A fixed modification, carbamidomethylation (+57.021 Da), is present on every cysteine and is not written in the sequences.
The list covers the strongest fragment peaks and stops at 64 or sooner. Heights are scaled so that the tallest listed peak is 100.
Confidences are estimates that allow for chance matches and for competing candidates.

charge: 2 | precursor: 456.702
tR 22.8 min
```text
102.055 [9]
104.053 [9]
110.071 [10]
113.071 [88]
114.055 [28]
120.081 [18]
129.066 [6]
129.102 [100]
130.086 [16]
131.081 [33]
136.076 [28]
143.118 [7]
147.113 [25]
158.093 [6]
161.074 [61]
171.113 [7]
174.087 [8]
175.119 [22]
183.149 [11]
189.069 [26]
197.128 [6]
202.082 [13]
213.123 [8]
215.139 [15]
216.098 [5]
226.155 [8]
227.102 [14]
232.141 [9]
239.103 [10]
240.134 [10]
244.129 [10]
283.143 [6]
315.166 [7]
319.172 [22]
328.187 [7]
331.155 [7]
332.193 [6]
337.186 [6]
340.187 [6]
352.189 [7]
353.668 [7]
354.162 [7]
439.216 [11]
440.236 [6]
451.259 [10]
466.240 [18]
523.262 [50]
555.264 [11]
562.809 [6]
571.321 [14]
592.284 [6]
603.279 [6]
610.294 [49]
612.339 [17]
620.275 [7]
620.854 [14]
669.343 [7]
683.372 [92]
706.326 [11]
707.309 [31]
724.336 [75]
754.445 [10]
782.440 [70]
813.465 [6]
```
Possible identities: {"GMNSGFSGR": "99%"}
Modified residues: none
Calculated monoisotopic mass: 911.3919 Da
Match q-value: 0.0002
Matched peaks: 175.12 y1, 232.14 y2, 319.17 y3, 466.24 y4, 523.26 y5, 610.29 y6, 724.34 y7, 189.07 b2, 158.09 y1-17, 592.28 y6-18, 706.33 y7-18, 707.31 y7-17, 353.67 y7-18^2, 354.16 y7-17^2, 161.07 a2, 104.05 imm. M, 120.08 imm. F

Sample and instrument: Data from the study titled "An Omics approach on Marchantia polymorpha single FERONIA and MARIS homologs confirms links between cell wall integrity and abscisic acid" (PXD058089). Species: Marchantia polymorpha. Sample details: run type: fraction series; material: thallus with rhizoids; pooled conditions: Tak-1, Tak-2, Mpfer-1, Mpmri-1; extract: strong cation exchange fractionation; fraction: SCX fraction 8. Proteins were cut into peptides with trypsin. Acquisition details: instrument Q Exactive Plus, fragmentation HCD.